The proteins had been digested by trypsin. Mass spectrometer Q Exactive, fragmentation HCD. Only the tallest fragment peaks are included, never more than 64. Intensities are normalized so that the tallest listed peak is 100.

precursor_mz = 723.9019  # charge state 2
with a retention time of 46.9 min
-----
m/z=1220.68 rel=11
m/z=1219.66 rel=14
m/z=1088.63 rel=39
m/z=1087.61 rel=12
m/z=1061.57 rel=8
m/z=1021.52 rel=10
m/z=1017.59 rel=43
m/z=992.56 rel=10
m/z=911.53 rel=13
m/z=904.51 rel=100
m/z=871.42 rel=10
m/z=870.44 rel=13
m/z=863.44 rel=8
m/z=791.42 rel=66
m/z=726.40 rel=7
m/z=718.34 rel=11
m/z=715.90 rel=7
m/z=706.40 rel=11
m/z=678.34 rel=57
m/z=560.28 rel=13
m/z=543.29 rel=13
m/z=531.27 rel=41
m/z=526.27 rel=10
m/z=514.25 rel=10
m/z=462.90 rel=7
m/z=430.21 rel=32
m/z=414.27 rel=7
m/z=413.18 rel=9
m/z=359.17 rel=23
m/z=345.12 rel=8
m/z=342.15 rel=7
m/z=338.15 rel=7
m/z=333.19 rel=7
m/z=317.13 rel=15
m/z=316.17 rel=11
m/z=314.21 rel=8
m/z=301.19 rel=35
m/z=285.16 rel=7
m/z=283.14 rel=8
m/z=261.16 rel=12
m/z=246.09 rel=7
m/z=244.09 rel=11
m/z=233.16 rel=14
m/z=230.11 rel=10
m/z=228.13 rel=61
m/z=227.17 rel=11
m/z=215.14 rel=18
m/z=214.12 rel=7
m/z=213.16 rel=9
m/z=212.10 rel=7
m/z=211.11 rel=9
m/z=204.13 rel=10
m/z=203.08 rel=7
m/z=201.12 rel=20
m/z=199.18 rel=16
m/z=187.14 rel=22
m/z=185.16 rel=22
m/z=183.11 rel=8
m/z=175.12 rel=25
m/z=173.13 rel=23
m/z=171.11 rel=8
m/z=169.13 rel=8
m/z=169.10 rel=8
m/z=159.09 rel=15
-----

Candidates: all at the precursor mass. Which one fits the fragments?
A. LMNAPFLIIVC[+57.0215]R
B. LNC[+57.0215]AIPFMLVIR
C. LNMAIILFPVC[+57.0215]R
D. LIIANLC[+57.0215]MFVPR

The answer is C.

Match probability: 99%
Peak identities: y1 = 175.12; y4 = 531.27; y5 = 678.34; y6 = 791.42; y7 = 904.51; y8 = 1017.59; y9 = 1088.63; y10 = 1219.66; b2 = 228.13; b3 = 359.17; b4 = 430.21; b5 = 543.29; y4-NH3 = 514.25; b2-NH3 = 211.11; b3-NH3 = 342.15; b4-NH3 = 413.18; b5-NH3 = 526.27; II-CO internal = 199.18; MA internal = 203.08; II internal = 227.17; LF-CO internal = 233.16; NM internal = 246.09; LF internal = 261.16; MAI internal = 316.17; NMA internal = 317.13